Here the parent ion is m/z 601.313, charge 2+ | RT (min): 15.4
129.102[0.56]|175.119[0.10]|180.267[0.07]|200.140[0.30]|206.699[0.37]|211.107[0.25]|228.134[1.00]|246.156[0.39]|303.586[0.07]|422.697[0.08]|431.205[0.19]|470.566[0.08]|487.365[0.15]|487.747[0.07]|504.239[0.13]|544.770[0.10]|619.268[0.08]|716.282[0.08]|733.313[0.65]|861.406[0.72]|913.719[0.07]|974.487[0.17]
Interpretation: INIKNDEEAR
Confidence: confident
Chemical formula: C49H84N16O19
Calculated monoisotopic mass: 1200.6099 Da
Share of listed intensity explained: 76%
From protein: Acetate--CoA ligase [ADP-forming] I subunit beta (acdBI, E7FHP1)
Position in protein: 80-89
Organism: Pyrococcus furiosus
Fragment annotation: 175.119 y1 | 200.140 a2 | 211.107 b2-NH3 | 228.134 b2 | 246.156 y2 | 422.697 y7-NH3^2 | 431.205 y7^2 | 487.747 y8^2 | 504.239 y4 | 544.770 y9^2 | 619.268 y5 | 716.282 y6-NH3 | 733.313 y6 | 861.406 y7 | 974.487 y8

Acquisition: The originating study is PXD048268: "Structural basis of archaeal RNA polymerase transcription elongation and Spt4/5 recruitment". The sample was taken from Pyrococcus furiosus. The sample: material: His-tag affinity eluate from cell lysate; genotype: His-tagged rpoD (RNA polymerase subunit D); treatment: pulldown bait: His-tagged RNA polymerase; time: 12 hours growth; medium: half-strength SME with yeast extract, peptone, pyruvate; setting: 95 °C, anaerobic. Digestion of the proteins employed trypsin. Tandem mass spectra were obtained on Q Exactive HF.